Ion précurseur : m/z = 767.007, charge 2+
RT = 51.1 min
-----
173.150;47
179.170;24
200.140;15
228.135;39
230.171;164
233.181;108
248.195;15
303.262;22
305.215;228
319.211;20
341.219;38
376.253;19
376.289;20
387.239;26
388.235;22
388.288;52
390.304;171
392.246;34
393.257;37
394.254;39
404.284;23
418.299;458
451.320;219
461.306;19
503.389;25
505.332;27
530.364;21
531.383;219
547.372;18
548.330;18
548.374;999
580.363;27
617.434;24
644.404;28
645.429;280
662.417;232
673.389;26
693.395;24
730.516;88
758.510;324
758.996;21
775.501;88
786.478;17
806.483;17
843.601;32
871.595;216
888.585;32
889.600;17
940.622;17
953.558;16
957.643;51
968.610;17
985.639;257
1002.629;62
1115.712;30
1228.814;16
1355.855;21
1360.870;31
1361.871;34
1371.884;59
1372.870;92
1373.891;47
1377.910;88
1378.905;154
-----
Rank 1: [+304.2071]-LINLLNPK[+304.2071], 99%
Mods: a TMTpro tag on the N-terminus and a TMTpro tag on K8
Formula: C59[13C]14H127N13[15N]4O17
Calculated monoisotopic mass: 1531.9947 Da
Matched intensity: 74%
Cleavages seen: 7 of 7
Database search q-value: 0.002
Species: Homo sapiens
Neutral mass: 1531.999 Da
Stretches of unproven order: none
Annotated peaks:
451.320  y1
548.374  y2
662.417  y3
775.501  y4
888.585  y5
1002.629  y6
1115.712  y7
418.299  b1
531.383  b2
645.429  b3
758.510  b4
871.595  b5
985.639  b6
530.364  y2-H2O
644.404  y3-H2O
968.610  b6-NH3
390.304  a1
503.389  a2
617.434  a3
730.516  a4
843.601  a5
957.643  a6
200.140  internal-IN-CO
228.135  internal-IN
341.219  internal-INL
305.215  tag ion

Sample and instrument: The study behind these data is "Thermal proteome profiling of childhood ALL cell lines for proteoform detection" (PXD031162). The sample was obtained from Homo sapiens. Sample conditions: material: cells; health: childhood B cell precursor acute lymphoblastic leukemia; extract: soluble protein after heat treatment; fraction: 56. enzyme=trypsin. The fragmentation method was HCD, and the measurements were made on Q Exactive HF.